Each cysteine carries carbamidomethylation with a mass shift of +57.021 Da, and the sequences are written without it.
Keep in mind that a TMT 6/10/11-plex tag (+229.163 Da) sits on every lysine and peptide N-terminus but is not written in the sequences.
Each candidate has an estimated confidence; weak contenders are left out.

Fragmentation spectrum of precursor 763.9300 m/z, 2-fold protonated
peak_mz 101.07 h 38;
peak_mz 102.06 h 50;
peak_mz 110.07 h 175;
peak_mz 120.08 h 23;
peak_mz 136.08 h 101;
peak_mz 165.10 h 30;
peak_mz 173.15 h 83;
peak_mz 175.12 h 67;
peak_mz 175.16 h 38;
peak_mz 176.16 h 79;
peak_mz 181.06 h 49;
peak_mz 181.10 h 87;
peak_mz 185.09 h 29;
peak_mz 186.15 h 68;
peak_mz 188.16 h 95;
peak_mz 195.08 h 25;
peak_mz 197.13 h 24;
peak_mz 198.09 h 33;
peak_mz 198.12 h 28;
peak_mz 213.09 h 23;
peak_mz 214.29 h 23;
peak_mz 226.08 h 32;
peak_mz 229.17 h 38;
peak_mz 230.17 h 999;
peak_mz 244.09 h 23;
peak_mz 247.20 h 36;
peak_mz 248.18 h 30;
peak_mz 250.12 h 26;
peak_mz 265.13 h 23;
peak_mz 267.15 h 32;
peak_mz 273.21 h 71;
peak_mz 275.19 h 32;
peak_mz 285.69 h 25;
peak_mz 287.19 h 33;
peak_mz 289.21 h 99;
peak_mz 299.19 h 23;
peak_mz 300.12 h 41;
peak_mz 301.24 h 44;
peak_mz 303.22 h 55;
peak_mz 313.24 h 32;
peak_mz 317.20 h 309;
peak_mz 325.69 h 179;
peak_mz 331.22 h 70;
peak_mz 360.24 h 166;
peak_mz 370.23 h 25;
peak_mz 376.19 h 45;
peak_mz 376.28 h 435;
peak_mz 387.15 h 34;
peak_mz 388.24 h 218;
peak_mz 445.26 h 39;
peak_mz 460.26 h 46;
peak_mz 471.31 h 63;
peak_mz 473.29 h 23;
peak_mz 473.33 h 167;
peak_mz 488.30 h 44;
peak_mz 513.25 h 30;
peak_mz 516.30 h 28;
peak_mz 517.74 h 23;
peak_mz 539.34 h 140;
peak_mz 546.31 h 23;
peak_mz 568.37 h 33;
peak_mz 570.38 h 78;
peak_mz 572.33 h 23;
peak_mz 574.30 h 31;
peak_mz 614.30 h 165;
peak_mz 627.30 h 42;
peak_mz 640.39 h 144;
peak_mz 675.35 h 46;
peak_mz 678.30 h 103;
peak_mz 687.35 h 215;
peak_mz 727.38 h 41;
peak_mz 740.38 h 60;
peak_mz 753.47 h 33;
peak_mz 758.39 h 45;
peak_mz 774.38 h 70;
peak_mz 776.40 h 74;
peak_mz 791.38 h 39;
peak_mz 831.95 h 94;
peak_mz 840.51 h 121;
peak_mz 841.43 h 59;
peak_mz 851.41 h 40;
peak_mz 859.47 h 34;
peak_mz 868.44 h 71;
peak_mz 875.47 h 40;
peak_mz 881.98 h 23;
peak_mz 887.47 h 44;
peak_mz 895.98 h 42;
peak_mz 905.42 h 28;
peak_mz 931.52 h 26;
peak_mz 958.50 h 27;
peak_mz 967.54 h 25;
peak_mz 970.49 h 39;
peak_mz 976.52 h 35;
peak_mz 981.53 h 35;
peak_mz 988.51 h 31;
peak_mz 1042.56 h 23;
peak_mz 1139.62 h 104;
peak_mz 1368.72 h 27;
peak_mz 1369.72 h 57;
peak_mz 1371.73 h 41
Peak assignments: y1 +K = 376.28, y2 +Y = 539.34, y3 +T = 640.39, y4 +L = 753.47, y5 +S = 840.51, y7 +SD = 1042.56, y8 +P = 1139.62, b1 +S = 317.20, b2 +A = 388.24, b4 +PS = 572.33, b5 +D = 687.35, b6 +S = 774.38, b7 +L = 887.47, b8 +T = 988.51, b2-H2O = 370.23, a1 = 289.21, a2 = 360.24, a7 = 859.47, internal-PSD = 300.12, internal-PSDS = 387.15, immonium Y = 136.08, whole tag = 230.17
Assignment: SAPSDSLTYK
Estimated probability: 99%
Other candidates: nothing close
Mods: only the fixed ones; Chemical formula: C62[13C]8H113N13[15N]2O22; Calculated monoisotopic mass: 1525.8394 Da; Bonds covered: 9 of 9; From protein: Rab3 GTPase-activating protein catalytic subunit (Rab3gap1, Q80UJ7); Protein positions: 449-458; Measured neutral mass: 1525.845 Da; Stretches of unproven order: none

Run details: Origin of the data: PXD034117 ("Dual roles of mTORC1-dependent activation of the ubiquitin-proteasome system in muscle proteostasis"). The sample is from Mus musculus. Recorded for this sample: material: skeletal muscle. Digestion was done with trypsin. Tandem mass spectra were obtained on Q Exactive HF.